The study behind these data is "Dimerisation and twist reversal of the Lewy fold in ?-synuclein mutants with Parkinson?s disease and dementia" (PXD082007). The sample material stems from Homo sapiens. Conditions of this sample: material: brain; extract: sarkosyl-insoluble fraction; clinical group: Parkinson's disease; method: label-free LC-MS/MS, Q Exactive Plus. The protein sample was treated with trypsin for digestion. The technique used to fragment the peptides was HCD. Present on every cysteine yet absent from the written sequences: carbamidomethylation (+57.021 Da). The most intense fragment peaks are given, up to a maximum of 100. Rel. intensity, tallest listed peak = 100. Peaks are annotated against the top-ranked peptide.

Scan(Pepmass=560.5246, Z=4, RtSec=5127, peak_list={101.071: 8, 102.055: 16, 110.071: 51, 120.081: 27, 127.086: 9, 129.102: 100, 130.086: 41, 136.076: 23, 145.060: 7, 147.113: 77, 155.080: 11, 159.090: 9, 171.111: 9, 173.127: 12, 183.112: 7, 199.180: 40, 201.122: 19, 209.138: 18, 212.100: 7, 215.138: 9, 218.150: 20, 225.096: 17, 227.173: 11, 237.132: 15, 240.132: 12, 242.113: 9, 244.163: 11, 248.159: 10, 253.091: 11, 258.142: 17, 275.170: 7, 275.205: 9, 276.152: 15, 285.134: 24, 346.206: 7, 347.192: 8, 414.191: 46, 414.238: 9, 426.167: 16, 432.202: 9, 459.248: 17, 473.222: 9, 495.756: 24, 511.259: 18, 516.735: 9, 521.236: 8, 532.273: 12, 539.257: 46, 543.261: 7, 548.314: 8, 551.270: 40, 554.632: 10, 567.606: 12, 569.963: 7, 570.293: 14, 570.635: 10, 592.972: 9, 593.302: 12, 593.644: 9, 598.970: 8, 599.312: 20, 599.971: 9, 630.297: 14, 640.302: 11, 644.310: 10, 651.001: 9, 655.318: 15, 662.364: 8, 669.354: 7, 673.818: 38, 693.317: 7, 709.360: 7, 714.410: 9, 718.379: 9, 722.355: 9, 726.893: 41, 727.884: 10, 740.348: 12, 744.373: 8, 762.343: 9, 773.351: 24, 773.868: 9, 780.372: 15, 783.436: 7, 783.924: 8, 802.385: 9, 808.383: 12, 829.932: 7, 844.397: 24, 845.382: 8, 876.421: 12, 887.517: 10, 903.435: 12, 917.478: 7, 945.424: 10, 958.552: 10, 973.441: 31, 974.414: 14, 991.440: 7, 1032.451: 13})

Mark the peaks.
| m/z | ion |
|---|---|
| 102.06 | imm. E |
| 110.07 | imm. H |
| 129.10 | y1-18 |
| 130.09 | y1-17 |
| 147.11 | y1 |
| 225.10 | b2 |
| 240.13 | int. GSL-18 |
| 242.11 | int. PGS |
| 248.16 | y2 |
| 258.14 | int. GSL |
| 426.17 | b5 |
| 459.25 | y4-17 |
| 473.22 | y8^2 |
| 511.26 | a6 |
| 516.74 | y9^2 |
| 521.24 | b6-18 |
| 539.26 | b6 |
| 567.61 | y17^3 |
| 630.30 | y12^2 |
| 673.82 | y13^2 |
| 693.32 | b8 |
| 762.34 | b9-18 |
| 773.87 | y15^2 |
| 780.37 | b9 |
| 802.39 | y16^2 |
| 808.38 | y7 |
| 945.42 | y8 |
| 1032.45 | y9 |

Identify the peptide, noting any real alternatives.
{"SHSGGIPGSLSGGISHNSMEVTK": 0.99}

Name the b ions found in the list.
b2, b5, b6, b8 and b9.

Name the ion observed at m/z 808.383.
The m/z 808.383 peak is y7, meaning the last 7 residues (NSMEVTK), charge 1+.

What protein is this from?
Rap1 GTPase-activating protein 2 (RAP1GAP2, Q684P5), residues 518 to 540.